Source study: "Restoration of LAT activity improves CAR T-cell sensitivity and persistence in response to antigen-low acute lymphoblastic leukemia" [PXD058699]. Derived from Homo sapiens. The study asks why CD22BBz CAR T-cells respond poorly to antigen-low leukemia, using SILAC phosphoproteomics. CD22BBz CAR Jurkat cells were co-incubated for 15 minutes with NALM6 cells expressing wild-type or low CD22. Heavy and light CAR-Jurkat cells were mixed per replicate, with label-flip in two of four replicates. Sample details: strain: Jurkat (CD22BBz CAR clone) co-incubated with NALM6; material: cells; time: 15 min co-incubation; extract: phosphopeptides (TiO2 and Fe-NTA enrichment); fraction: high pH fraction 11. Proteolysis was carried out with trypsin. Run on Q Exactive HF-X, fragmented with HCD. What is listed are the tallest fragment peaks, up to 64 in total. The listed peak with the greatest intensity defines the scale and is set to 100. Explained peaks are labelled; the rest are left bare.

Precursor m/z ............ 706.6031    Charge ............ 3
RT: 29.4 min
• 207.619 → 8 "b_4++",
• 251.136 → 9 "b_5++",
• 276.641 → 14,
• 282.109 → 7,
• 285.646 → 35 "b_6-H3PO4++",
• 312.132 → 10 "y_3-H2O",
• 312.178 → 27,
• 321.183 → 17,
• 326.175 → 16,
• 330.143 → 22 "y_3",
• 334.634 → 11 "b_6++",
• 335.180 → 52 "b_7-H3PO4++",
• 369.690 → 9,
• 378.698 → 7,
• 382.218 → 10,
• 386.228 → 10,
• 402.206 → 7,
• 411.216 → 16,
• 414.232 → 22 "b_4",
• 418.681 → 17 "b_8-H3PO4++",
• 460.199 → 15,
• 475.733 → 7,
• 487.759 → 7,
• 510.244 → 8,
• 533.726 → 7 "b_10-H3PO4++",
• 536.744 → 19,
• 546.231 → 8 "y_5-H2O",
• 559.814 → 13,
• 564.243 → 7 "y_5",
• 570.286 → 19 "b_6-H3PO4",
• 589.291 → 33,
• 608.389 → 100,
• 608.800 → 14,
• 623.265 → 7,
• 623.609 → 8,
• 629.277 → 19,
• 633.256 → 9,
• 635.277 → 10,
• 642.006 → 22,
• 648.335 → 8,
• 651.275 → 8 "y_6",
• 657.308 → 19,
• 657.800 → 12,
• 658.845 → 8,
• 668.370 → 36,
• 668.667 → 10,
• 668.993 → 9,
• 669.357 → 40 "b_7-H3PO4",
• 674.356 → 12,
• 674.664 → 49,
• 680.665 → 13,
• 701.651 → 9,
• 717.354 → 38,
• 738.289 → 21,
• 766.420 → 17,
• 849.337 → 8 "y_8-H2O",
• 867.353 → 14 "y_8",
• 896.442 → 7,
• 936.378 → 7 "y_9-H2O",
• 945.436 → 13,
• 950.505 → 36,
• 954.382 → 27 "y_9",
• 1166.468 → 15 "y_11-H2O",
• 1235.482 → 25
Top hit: R(+6)GGHSS(ph)VS(ph)TESESSSFHSS, toss-up, 60%; else R(+6)GGHSS(ph)VST(ph)ESESSSFHSS, long shot, 30%; else R(+6)GGHS(ph)SVS(ph)TESESSSFHSS, long shot, 5%
The fragments leave the site open.
Source protein: C-X-C chemokine receptor type 4 (CXCR4, P61073)
Residues: 334-352